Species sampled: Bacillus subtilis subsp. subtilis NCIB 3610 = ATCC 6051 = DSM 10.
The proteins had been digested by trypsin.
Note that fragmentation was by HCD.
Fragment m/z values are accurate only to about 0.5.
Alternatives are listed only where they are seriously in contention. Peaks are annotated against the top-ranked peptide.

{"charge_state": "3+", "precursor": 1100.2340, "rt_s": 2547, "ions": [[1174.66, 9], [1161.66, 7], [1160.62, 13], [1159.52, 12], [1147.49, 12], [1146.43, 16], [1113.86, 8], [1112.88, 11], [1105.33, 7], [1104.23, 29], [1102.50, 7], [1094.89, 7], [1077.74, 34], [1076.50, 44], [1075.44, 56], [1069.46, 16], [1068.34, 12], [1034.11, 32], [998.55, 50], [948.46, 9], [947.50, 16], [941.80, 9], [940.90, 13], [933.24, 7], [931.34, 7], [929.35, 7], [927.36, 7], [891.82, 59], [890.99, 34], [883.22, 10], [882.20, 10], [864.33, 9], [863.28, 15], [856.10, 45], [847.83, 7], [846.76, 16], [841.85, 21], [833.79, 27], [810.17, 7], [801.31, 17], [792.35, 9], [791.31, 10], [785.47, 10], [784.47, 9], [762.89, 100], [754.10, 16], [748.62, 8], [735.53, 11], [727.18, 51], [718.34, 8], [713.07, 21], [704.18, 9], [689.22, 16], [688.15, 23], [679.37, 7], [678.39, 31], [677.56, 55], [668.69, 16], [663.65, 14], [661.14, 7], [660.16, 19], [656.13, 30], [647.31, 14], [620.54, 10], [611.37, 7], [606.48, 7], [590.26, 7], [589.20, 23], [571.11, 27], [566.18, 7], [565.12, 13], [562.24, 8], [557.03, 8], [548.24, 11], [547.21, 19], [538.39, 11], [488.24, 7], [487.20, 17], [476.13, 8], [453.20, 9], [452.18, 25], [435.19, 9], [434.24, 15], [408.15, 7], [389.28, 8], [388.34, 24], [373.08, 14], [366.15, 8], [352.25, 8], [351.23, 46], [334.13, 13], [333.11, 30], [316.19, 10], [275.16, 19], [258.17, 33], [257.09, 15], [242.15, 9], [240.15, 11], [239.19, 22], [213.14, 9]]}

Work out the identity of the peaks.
{"275.16": "y2", "333.11": "b3-18", "351.23": "b3", "388.34": "y3", "389.28": "y3 isotope", "434.24": "b4-18", "452.18": "b4", "453.20": "b4 isotope", "487.20": "y4", "488.24": "y4 isotope", "538.39": "y9^2+", "547.21": "b5-18", "677.56": "b12^2+", "727.18": "b13^2+", "762.89": "b14^2+", "791.31": "b7", "863.28": "y7", "864.33": "y7 isotope", "890.99": "b16^2+", "940.90": "b17^2+", "947.50": "b8", "948.46": "b8 isotope", "1075.44": "y9", "1076.50": "y9 isotope", "1112.88": "b21^2+", "1146.43": "y10", "1147.49": "y10 isotope", "1159.52": "b10"}

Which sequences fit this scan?
- NVHTILIRPDGHVAWAVDASAPDC[+57.0215]SEVIQK (high, 90%)

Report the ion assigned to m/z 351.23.
The ion b3 accounts for m/z 351.23: the first 3 residues (NVH), charge 1+.

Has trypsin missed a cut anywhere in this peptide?
None present.

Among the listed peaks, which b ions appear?
b3, b4, b7, b8, b10, b12, b13, b14, b16, b17 and b21.

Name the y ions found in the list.
y2, y3, y4, y7, y9 and y10.